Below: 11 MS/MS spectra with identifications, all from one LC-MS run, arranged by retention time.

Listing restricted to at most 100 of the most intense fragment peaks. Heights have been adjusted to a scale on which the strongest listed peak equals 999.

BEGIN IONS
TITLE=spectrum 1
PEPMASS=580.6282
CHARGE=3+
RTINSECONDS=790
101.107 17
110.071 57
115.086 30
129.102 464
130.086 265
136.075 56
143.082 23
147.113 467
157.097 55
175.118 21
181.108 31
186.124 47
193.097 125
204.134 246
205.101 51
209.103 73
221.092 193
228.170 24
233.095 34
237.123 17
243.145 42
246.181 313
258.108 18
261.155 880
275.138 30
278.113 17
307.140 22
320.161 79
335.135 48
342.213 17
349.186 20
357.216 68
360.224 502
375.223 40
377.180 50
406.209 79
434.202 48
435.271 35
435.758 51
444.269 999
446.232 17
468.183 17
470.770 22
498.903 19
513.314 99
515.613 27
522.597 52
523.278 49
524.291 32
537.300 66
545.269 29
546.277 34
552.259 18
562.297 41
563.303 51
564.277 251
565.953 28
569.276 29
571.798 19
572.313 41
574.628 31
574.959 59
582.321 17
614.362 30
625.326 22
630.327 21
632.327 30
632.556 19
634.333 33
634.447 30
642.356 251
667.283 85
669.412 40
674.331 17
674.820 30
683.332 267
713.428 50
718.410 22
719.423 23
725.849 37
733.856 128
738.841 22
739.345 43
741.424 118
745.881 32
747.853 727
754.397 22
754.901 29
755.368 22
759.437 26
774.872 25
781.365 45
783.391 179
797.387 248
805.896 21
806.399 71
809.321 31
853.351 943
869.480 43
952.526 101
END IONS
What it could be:
1. TMYRDADKRLDEVK [99%]
Monoisotopic mass: 1738.8672 Da
Intensity explained: 54%
What each peak is: 101.107 = imm K; 129.102 = y(1)-H2O; 130.086 = y(1)-NH3; 136.075 = imm Y; 147.113 = y(1); 205.101 = a(2); 228.170 = y(2)-H2O; 233.095 = b(2); 246.181 = y(2); 357.216 = y(3)-H2O; 375.223 = y(3); 435.758 = y(7)-NH3 2+; 444.269 = y(7) 2+; 513.314 = int DKRL; 537.300 = y(9) 2+; 552.259 = b(4); 569.276 = b(9) 2+; 574.628 = parent-H2O 3+; 574.959 = parent-NH3 3+; 667.283 = b(5); 674.331 = b(11)-H2O 2+; 674.820 = b(11)-NH3 2+; 683.332 = b(11) 2+; 738.841 = b(12)-H2O 2+; 739.345 = b(12)-NH3 2+; 741.424 = y(6)-H2O; 745.881 = y(12)-NH3 2+; 747.853 = b(12) 2+; 754.397 = y(12) 2+; 754.901 = y(12) 2+ iso1; 759.437 = y(6); 797.387 = b(13) 2+; 853.351 = b(7)

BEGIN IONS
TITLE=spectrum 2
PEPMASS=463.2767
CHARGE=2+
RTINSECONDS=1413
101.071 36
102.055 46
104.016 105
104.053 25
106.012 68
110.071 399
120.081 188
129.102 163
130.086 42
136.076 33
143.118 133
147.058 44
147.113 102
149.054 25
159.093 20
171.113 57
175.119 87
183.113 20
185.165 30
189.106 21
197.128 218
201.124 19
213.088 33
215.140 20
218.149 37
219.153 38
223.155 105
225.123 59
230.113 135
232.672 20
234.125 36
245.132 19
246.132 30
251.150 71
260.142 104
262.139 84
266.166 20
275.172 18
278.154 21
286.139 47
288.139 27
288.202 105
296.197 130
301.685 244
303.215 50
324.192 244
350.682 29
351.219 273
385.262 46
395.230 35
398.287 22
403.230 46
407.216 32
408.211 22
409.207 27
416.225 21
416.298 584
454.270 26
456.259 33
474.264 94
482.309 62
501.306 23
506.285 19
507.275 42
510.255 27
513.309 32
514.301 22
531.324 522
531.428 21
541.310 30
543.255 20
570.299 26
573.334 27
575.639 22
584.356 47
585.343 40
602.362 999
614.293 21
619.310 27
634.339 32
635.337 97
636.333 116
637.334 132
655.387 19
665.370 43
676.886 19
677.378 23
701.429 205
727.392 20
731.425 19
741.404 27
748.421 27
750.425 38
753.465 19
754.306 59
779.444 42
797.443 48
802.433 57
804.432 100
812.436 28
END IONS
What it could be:
1. (pyro)-QLVADLRK [99%]
Monoisotopic mass: 924.5393 Da
Intensity explained: 55%
What each peak is: 101.071 = imm Q; 129.102 = y(1)-H2O; 130.086 = y(1)-NH3; 143.118 = int VA-CO; 147.113 = y(1); 171.113 = int VA; 197.128 = a(2); 225.123 = b(2); 266.166 = y(4) 2+; 286.139 = int VAD; 296.197 = a(3); 301.685 = y(5) 2+; 303.215 = y(2); 324.192 = b(3); 351.219 = y(6) 2+; 395.230 = b(4); 398.287 = y(3)-H2O; 416.298 = y(3); 454.270 = parent-H2O 2+; 456.259 = int ADLR; 510.255 = b(5); 513.309 = y(4)-H2O; 514.301 = y(4)-NH3; 531.324 = y(4); 584.356 = y(5)-H2O; 602.362 = y(5); 701.429 = y(6); 779.444 = b(7)

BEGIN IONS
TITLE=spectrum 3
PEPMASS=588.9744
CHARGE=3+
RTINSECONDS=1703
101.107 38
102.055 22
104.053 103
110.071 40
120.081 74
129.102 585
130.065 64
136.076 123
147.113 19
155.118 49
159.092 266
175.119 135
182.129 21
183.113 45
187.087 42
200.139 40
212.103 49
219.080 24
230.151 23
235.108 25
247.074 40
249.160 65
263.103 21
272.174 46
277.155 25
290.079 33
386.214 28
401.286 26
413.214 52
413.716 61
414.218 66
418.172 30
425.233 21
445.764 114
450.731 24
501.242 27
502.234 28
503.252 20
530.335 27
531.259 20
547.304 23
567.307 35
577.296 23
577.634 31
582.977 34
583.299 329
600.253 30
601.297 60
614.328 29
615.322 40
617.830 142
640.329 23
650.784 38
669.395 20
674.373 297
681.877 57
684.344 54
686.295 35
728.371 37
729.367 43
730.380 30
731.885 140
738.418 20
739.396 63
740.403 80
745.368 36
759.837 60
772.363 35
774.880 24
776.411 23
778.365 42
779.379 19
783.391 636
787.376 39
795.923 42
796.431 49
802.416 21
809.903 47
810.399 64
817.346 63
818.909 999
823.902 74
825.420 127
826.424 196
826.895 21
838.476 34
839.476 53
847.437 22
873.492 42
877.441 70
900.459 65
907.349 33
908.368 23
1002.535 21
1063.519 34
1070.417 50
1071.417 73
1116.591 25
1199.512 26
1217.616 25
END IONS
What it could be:
1. KACDITNEGFRELLR [99%]
Monoisotopic mass: 1763.8989 Da
Intensity explained: 45%
What each peak is: 101.107 = a(1); 102.055 = imm E; 120.081 = imm F; 175.119 = y(1); 182.129 = b(2)-H2O; 183.113 = b(2)-NH3; 200.139 = b(2); 290.079 = int ACD; 401.286 = y(3); 418.172 = b(4); 445.764 = y(7) 2+; 531.259 = b(5); 567.307 = y(9) 2+; 583.299 = parent-NH3 3+; 617.830 = y(10) 2+; 674.373 = y(11) 2+; 731.885 = y(12) 2+; 774.880 = y(13)-NH3 2+; 783.391 = y(13) 2+; 809.903 = y(14)-H2O 2+; 810.399 = y(14)-NH3 2+; 818.909 = y(14) 2+; 873.492 = y(7)-NH3; 1002.535 = y(8)-NH3; 1217.616 = y(10)-NH3
Probable co-eluting peptide: ADKPLDVVVPNLDNPR, charge 3, m/z 587.99; its peaks: 272.174 = y(2); 386.214 = y(3); 501.242 = y(4); 614.328 = y(5); 640.329 = b(6); 728.371 = y(6); 739.396 = b(7); 825.420 = y(7)

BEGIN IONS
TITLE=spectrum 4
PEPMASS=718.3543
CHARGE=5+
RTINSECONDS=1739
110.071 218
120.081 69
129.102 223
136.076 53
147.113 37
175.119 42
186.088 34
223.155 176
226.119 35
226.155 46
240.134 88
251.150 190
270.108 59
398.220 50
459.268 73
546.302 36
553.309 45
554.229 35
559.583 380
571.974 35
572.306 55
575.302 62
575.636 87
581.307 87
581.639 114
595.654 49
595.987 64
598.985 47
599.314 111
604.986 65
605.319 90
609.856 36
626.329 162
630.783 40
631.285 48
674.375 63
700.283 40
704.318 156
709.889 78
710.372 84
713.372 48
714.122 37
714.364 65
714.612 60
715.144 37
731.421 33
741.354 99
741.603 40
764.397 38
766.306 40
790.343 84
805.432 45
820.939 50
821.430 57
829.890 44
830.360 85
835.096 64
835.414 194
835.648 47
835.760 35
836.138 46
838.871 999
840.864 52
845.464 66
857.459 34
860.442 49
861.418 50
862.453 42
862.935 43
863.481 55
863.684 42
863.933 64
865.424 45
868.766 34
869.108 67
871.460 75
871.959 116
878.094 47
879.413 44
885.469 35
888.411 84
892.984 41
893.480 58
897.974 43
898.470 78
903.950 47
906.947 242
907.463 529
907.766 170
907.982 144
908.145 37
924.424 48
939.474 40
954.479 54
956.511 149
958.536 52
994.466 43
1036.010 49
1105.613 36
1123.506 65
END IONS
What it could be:
1. HIFLDDKSAVRLMNTAVPGDFHEETSRDQMK [99%]
Monoisotopic mass: 3586.7297 Da
Intensity explained: 49%
What each peak is: 110.071 = imm H; 120.081 = imm F; 129.102 = y(1)-H2O; 147.113 = y(1); 223.155 = a(2); 251.150 = b(2); 270.108 = int PGD; 398.220 = b(3); 559.583 = y(14) 3+; 581.307 = b(15) 3+; 581.639 = b(15) 3+ iso1; 604.986 = b(16) 3+; 605.319 = b(16) 3+ iso1; 626.329 = b(5); 630.783 = y(10) 2+; 631.285 = y(10) 2+ iso1; 704.318 = y(11) 2+; 741.354 = b(6); 790.343 = y(13) 2+; 820.939 = b(14) 2+; 830.360 = y(14)-NH3 2+; 838.871 = y(14) 2+; 862.453 = b(15)-H2O 2+; 865.424 = y(7); 871.460 = b(15) 2+; 871.959 = b(15) 2+ iso1; 878.094 = y(23) 3+; 888.411 = y(15) 2+; 897.974 = b(16)-H2O 2+; 898.470 = b(16)-NH3 2+; 956.511 = b(17) 2+; 994.466 = y(8); 1123.506 = y(9)

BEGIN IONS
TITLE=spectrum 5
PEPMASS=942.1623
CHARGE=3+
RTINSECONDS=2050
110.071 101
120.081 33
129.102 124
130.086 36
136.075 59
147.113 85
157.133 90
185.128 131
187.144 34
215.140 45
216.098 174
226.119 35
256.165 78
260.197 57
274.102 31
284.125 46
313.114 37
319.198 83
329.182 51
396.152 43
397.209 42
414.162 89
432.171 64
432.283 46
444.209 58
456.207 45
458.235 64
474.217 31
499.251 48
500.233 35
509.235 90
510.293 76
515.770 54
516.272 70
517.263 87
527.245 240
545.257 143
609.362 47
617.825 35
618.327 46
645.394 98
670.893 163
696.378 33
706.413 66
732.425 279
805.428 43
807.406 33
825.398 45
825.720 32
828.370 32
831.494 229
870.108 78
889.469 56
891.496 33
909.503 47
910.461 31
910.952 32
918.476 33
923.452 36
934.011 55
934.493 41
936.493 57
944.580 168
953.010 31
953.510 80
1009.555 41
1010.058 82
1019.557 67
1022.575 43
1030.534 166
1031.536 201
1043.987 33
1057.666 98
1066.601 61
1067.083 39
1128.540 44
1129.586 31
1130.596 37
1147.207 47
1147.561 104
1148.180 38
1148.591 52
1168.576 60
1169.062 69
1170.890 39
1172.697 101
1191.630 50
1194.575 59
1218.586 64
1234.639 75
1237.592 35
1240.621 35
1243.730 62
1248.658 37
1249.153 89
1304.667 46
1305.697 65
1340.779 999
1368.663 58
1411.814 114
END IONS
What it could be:
1. TNLDSYILKAEVSGVSQGASKGEMVLK [90%]
Monoisotopic mass: 2823.4688 Da
Intensity explained: 19%
What each peak is: 129.102 = y(1)-H2O; 130.086 = y(1)-NH3; 136.075 = imm Y; 147.113 = y(1); 216.098 = b(2); 260.197 = y(2); 329.182 = b(3); 444.209 = b(4); 516.272 = b(9)-NH3 2+; 617.825 = y(12) 2+; 618.327 = y(12) 2+ iso1; 891.496 = y(8); 936.493 = parent-NH3 3+; 953.010 = y(19) 2+; 1009.555 = y(20) 2+; 1010.058 = y(20) 2+ iso1; 1019.557 = y(10); 1031.536 = b(9)-NH3; 1130.596 = y(11)-NH3; 1234.639 = y(12); 1248.658 = b(11)
Probable co-eluting peptide: LTDGSAPADLLVSGGVITAK, charge 2, m/z 943.02; its peaks: 215.140 = b(2); 319.198 = y(3); 432.283 = y(4); 474.217 = b(5); 545.257 = b(6); 645.394 = y(7); 732.425 = y(8); 828.370 = b(9); 831.494 = y(9); 944.580 = y(10); 1057.666 = y(11); 1172.697 = y(12); 1243.730 = y(13); 1340.779 = y(14); 1411.814 = y(15)

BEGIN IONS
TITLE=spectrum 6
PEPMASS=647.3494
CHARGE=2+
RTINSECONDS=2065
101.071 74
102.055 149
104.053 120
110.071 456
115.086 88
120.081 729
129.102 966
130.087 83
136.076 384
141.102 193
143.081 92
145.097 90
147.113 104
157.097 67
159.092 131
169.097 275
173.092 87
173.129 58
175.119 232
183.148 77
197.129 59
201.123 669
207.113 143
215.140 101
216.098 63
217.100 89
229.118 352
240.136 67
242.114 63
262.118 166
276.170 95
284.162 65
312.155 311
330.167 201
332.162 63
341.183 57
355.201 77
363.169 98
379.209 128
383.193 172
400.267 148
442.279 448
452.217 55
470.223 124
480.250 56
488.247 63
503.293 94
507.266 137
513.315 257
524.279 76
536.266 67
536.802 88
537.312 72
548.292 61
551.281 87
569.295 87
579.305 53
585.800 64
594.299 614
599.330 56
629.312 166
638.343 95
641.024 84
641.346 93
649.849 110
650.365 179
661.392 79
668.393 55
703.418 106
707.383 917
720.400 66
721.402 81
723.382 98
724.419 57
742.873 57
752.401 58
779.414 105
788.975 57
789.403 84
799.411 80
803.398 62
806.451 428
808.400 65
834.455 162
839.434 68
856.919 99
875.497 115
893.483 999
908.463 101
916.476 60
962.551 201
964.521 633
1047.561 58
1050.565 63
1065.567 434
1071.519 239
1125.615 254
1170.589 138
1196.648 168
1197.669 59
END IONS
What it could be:
1. DLTASVLSQGFR [90%]
Monoisotopic mass: 1292.6725 Da
Intensity explained: 46%
What each peak is: 101.071 = imm Q; 120.081 = imm F; 145.097 = int TA-CO; 173.092 = int TA; 175.119 = y(1); 197.129 = int LT-H2O; 201.123 = a(2); 215.140 = int LT; 216.098 = int SQ; 229.118 = b(2); 312.155 = b(3)-H2O; 330.167 = b(3); 379.209 = y(3); 383.193 = b(4)-H2O; 470.223 = b(5)-H2O; 507.266 = y(4); 524.279 = y(10)-H2O 2+; 569.295 = b(6)-H2O; 594.299 = y(5); 638.343 = parent-H2O 2+; 707.383 = y(6); 806.451 = y(7); 893.483 = y(8); 964.521 = y(9); 1047.561 = y(10)-H2O; 1065.567 = y(10)

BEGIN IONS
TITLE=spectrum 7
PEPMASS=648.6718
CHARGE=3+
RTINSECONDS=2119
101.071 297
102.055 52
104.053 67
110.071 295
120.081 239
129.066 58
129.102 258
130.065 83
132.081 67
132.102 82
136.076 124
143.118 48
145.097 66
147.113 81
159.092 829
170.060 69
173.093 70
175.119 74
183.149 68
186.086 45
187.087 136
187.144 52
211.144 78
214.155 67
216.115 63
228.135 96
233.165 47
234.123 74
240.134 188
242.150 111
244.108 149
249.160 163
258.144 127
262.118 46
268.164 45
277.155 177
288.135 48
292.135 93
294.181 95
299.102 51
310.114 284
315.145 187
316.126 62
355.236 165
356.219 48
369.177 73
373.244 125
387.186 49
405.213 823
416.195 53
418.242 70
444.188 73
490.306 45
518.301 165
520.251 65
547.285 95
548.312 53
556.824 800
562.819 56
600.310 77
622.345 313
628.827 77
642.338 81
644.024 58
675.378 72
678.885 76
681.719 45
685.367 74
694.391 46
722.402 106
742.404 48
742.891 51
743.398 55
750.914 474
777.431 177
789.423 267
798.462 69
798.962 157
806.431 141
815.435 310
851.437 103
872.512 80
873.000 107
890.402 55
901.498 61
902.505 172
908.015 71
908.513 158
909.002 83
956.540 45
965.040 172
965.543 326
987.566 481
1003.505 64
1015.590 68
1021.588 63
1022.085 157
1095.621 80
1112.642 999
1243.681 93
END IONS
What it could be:
1. AGWEGSLMPLINKETAAR [99%]
Monoisotopic mass: 1942.9935 Da
Intensity explained: 47%
What each peak is: 101.071 = a(2); 102.055 = imm E; 104.053 = imm M; 129.066 = b(2); 145.097 = int TA-CO; 159.092 = imm W; 173.093 = int TA; 175.119 = y(1); 183.149 = int PL-CO; 211.144 = int PL; 228.135 = int IN; 240.134 = int KE-H2O; 244.108 = int GW; 258.144 = int KE; 315.145 = b(3); 387.186 = int EGSL; 416.195 = a(4); 418.242 = y(4); 444.188 = b(4); 547.285 = y(5); 548.312 = y(10)-NH3 2+; 556.824 = y(10) 2+; 622.345 = y(11) 2+; 675.378 = y(6); 678.885 = y(12) 2+; 722.402 = y(13) 2+; 742.404 = y(14)-NH3 2+; 750.914 = y(14) 2+; 789.423 = y(7); 806.431 = y(15)-H2O 2+; 815.435 = y(15) 2+; 902.505 = y(8); 1015.590 = y(9); 1095.621 = y(10)-NH3; 1112.642 = y(10); 1243.681 = y(11)

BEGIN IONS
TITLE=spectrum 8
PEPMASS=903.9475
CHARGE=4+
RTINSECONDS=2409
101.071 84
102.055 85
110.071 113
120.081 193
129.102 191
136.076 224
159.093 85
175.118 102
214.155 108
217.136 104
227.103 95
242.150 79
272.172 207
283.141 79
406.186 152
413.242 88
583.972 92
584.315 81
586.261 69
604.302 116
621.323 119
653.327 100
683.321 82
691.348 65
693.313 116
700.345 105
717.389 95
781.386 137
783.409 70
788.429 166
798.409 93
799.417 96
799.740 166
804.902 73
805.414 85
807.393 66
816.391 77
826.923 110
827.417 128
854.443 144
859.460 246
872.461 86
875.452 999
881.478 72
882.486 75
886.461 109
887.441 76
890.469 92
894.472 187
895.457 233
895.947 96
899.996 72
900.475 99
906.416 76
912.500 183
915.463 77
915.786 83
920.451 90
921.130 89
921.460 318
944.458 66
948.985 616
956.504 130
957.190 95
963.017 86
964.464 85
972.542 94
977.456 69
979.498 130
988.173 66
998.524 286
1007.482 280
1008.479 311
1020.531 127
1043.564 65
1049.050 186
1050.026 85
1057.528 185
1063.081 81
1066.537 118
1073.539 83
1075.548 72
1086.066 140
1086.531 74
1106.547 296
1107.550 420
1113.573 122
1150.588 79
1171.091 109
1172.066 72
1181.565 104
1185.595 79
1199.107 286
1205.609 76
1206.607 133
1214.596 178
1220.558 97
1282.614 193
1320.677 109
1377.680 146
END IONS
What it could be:
1. QLPGQQELYQSDETVFPGPPRWLESTEVEPR [98%]
Monoisotopic mass: 3611.7532 Da
Intensity explained: 35%
What each peak is: 101.071 = a(1); 102.055 = imm E; 120.081 = imm F; 136.076 = imm Y; 159.093 = imm W; 175.118 = y(1); 214.155 = a(2); 242.150 = b(2); 272.172 = y(2); 283.141 = int PGQ; 583.972 = y(15) 3+; 653.327 = int PGQQEL; 781.386 = b(7); 798.409 = y(13) 2+; 826.923 = y(14) 2+; 875.452 = y(15) 2+; 894.472 = b(8); 948.985 = y(16) 2+; 998.524 = y(17) 2+; 1049.050 = y(18) 2+; 1057.528 = b(9); 1113.573 = y(19) 2+; 1171.091 = y(20) 2+; 1185.595 = b(10); 1205.609 = y(21)-H2O 2+; 1214.596 = y(21) 2+
Probable co-eluting peptide: ASGEEVYGLAGGEPEMDTPENIKQAAIAALNNGATK, charge 4, m/z 904.94; its peaks: 604.302 = y(6); 717.389 = y(7); 788.429 = y(8); 859.460 = y(9); 977.456 = b(10)

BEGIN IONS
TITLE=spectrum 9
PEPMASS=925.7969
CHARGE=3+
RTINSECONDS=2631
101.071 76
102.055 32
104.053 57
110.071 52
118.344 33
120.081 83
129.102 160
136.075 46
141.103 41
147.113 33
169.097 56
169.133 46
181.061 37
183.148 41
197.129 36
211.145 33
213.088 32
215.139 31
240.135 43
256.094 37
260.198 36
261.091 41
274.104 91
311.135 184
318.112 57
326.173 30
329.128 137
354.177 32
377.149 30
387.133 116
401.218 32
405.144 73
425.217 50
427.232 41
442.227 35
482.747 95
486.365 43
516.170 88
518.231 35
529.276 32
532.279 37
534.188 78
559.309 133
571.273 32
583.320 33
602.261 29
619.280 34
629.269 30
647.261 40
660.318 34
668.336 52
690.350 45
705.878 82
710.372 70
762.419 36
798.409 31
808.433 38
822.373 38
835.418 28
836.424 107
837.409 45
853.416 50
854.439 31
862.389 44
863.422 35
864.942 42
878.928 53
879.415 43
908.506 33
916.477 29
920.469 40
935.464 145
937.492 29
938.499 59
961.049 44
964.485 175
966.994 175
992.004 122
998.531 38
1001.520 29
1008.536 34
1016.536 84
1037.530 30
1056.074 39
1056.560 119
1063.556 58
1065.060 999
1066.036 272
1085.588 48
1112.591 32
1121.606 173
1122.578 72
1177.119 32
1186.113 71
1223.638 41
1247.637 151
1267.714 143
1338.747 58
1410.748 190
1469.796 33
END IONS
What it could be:
1. ESGMELPVGFQMMAPHFREDLLLK [99%]
Monoisotopic mass: 2774.3594 Da
Intensity explained: 51%
What each peak is: 101.071 = imm Q; 102.055 = a(1); 104.053 = imm M; 110.071 = imm H; 120.081 = imm F; 129.102 = y(1)-H2O; 141.103 = int AP-CO; 147.113 = y(1); 169.097 = int AP; 169.133 = int PV-CO; 183.148 = int LP-CO; 197.129 = int PV; 211.145 = int LP; 256.094 = b(3)-H2O; 260.198 = y(2); 261.091 = int ME; 274.104 = b(3); 318.112 = int GME; 377.149 = a(4); 387.133 = b(4)-H2O; 401.218 = int PVGF; 405.144 = b(4); 486.365 = y(4); 516.170 = b(5)-H2O; 529.276 = int PVGFQ; 534.188 = b(5); 619.280 = a(6); 629.269 = b(6)-H2O; 647.261 = b(6); 660.318 = int PVGFQM; 864.942 = y(14) 2+; 938.499 = y(15) 2+; 966.994 = y(16) 2+; 1016.536 = y(17) 2+; 1056.560 = y(18)-NH3 2+; 1065.060 = y(18) 2+; 1112.591 = y(19)-H2O 2+; 1121.606 = y(19) 2+; 1177.119 = y(20)-H2O 2+; 1186.113 = y(20) 2+; 1267.714 = y(10); 1338.747 = y(11); 1469.796 = y(12)

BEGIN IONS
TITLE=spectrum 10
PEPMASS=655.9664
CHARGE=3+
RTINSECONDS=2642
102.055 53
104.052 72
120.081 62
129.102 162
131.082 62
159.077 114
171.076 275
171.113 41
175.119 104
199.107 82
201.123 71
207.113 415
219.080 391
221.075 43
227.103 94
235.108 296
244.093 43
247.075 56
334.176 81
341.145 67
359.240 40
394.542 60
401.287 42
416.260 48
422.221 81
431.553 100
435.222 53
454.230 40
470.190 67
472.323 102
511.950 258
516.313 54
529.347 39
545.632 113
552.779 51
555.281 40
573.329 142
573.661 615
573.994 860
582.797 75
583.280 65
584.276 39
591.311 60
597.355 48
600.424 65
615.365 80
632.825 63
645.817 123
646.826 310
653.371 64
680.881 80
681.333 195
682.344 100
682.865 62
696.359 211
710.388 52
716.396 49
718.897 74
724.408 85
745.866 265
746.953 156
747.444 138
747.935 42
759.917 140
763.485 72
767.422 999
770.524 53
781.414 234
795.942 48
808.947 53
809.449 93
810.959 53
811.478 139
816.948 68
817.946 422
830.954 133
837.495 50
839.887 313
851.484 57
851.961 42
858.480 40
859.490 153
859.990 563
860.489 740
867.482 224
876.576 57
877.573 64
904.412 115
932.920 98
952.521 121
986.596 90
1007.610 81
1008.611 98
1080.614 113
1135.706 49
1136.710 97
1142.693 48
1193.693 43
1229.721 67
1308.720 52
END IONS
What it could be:
1. TGEGMEAWCEEIVERAR [90%]
Monoisotopic mass: 1964.8720 Da
Intensity explained: 9%
What each peak is: 102.055 = imm E; 104.052 = imm M; 131.082 = a(2); 159.077 = b(2); 175.119 = y(1); 552.779 = y(9) 2+; 645.817 = y(10) 2+; 681.333 = y(11) 2+; 839.887 = y(14) 2+; 904.412 = y(15) 2+; 932.920 = y(16) 2+
Probable co-eluting peptide: SFVTPQDIKDLAHDILR, charge 3, m/z 656.69; its peaks: 235.108 = b(2); 334.176 = b(3); 401.287 = y(3); 435.222 = b(4); 516.313 = y(4); 653.371 = y(5); 724.408 = y(6); 837.495 = y(7); 952.521 = y(8); 1080.614 = y(9); 1193.693 = y(10); 1308.720 = y(11)

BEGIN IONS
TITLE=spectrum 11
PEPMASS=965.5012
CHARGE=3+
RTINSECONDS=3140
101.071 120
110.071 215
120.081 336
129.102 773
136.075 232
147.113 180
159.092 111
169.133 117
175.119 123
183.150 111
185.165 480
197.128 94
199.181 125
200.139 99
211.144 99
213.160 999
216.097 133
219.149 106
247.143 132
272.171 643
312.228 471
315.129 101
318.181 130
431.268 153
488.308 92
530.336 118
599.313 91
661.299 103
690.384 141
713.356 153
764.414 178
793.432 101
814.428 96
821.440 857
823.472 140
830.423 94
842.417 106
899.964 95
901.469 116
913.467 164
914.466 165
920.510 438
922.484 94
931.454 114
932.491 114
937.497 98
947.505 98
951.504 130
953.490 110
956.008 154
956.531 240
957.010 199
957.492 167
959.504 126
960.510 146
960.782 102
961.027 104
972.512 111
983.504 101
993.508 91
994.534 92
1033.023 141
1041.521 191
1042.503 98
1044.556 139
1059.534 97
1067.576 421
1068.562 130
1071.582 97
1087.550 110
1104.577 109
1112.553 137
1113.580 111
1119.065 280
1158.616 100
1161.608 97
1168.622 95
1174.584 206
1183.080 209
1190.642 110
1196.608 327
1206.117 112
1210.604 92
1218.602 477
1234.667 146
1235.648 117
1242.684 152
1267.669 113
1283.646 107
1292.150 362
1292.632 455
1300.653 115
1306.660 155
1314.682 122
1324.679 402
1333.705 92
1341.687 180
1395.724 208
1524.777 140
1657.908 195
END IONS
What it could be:
1. VLVFAQGDAAKAAQEAGAEFVGFEDLIK [99%]
Monoisotopic mass: 2893.4862 Da
Intensity explained: 56%
What each peak is: 101.071 = imm Q; 120.081 = imm F; 129.102 = y(1)-H2O; 147.113 = y(1); 185.165 = a(2); 200.139 = int AK; 213.160 = b(2); 219.149 = int VF-CO; 247.143 = int VF; 312.228 = b(3); 315.129 = int GDAA; 318.181 = int VFA; 431.268 = int LVFA; 488.308 = y(4); 530.336 = b(5); 764.414 = y(6); 814.428 = b(17) 2+; 821.440 = y(7); 901.469 = b(9); 914.466 = b(19) 2+; 920.510 = y(8); 953.490 = y(18)-NH3 2+; 959.504 = parent-H2O 3+; 972.512 = b(10); 1033.023 = y(20) 2+; 1067.576 = y(9); 1119.065 = y(22) 2+; 1174.584 = y(23)-NH3 2+; 1183.080 = y(23) 2+; 1196.608 = y(10); 1218.602 = y(24) 2+; 1242.684 = b(13); 1267.669 = y(11); 1283.646 = y(25)-NH3 2+; 1292.150 = y(25) 2+; 1306.660 = y(12)-H2O; 1324.679 = y(12); 1341.687 = y(26) 2+; 1395.724 = y(13); 1524.777 = y(14)

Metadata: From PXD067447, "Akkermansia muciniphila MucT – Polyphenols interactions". This sample is of Akkermansia muciniphila ATCC BAA-835 origin. Sample conditions: strain: MucT (ATCC BAA-835); material: cells; medium: basal medium; treatment: vehicle control; time: 21 h. Digestion enzyme: trypsin. Note that the data were acquired on Orbitrap Exploris 480 with HCD fragmentation.